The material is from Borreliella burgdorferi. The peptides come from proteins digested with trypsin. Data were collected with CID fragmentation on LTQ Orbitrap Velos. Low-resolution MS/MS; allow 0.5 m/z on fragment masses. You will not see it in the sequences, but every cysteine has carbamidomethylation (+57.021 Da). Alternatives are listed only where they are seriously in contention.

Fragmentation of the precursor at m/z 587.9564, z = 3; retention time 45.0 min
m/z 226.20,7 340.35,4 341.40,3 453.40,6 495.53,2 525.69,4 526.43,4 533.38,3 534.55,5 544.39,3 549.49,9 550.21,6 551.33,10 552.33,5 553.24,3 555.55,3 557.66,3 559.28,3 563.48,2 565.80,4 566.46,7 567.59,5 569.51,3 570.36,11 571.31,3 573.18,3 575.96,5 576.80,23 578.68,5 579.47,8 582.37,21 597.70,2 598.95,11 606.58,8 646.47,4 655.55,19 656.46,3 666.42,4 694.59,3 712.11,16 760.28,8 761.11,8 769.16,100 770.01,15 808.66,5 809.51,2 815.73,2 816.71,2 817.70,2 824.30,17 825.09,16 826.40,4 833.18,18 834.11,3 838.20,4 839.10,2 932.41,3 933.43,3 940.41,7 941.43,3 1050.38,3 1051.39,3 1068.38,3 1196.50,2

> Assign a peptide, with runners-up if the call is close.
PQNLIKQNCDQFEK
Conf.: near certain

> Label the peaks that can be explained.
769.16  y12(2+)
582.37  p-H2O(3+)
655.55  y10(2+)
833.18  y13(2+)
824.30  y13-H2O(2+) or y13-NH3(2+)
712.11  y11(2+)
598.95  y9(2+)
551.33  y4
760.28  y12-H2O(2+) or y12-NH3(2+)
606.58  b10(2+)
226.20  b2
566.46  b5
940.41  y7
453.40  b4
552.33  y4 isotope
340.35  b3
826.40  y6
666.42  y5
941.43  y7 isotope
694.59  b6
533.38  y4-H2O

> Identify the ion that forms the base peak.
Ion y12(2+) is the peak at m/z 769.16: the last 12 residues (NLIKQNCDQFEK), charge 2+.

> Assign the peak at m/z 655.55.
The ion at m/z 655.55 is y10(2+), corresponding to the last 10 residues (IKQNCDQFEK), charge 2+.

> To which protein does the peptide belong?
Albumin (ALB, P02769, Bos taurus), residues 407 to 420.

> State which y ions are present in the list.
y4, y5, y6, y7, y9, y10, y11, y12 and y13.